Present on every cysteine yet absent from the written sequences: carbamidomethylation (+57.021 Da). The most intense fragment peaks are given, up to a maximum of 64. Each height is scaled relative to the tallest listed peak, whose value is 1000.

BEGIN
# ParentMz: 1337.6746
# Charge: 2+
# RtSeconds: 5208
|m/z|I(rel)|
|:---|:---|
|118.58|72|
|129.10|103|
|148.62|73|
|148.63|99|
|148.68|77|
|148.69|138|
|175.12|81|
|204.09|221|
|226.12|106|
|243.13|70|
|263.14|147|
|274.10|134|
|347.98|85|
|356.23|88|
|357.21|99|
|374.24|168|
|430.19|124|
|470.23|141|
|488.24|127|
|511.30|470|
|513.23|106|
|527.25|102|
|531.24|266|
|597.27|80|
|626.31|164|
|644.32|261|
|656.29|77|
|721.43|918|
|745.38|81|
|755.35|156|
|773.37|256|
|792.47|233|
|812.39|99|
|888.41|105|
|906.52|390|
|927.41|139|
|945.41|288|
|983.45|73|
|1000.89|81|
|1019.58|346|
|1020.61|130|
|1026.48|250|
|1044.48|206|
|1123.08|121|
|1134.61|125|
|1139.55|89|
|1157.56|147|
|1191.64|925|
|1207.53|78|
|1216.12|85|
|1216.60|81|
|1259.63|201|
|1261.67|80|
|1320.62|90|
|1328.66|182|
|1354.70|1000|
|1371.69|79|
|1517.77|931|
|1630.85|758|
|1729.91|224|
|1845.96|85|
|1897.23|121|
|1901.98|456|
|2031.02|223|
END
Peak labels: [(374.24, "y3"), (511.30, "y4"), (721.43, "y6"), (792.47, "y7"), (906.52, "y8"), (1019.58, "y9"), (1134.61, "y10"), (1191.64, "y11"), (1354.70, "y12"), (1517.77, "y13"), (1630.85, "y14"), (1729.91, "y15"), (1901.98, "y17"), (2031.02, "y18"), (1123.08, "y20++"), (1216.12, "y22++"), (1259.63, "y23++"), (430.19, "b5"), (531.24, "b6"), (644.32, "b7"), (773.37, "b8"), (945.41, "b10"), (1044.48, "b11"), (1157.56, "b12"), (1320.62, "b13"), (356.23, "y3-H2O"), (357.21, "y3-NH3"), (226.12, "b3-H2O"), (513.23, "b6-H2O"), (626.31, "b7-H2O"), (755.35, "b8-H2O"), (812.39, "b9-H2O"), (927.41, "b10-H2O"), (1026.48, "b11-H2O"), (1139.55, "b12-H2O"), (129.10, "a2"), (745.38, "a8"), (1328.66, "parent-H2O++"), (243.13, "int LE"), (274.10, "int SAD")]
Interpretation: GVSADTLEGDVLYYGDINAPIHQVK
Confidence in the match: secure
Mods: none
Precursor mass error: +2.3 ppm
Intensity explained: 82%
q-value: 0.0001
Observed mass: 2673.335 Da
Order taken from the database: G1-V2, A4-D5, G9-D10, P20-I21, Q23-K25

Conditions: Source species: Marchantia polymorpha. Recorded for this sample: run type: fraction series; material: thallus with rhizoids; pooled conditions: Tak-1, Tak-2, Mpfer-1, Mpmri-1; extract: strong cation exchange fractionation; fraction: SCX fraction 6. Cleavage enzyme: trypsin. Which instrument and fragmentation? Q Exactive Plus and HCD.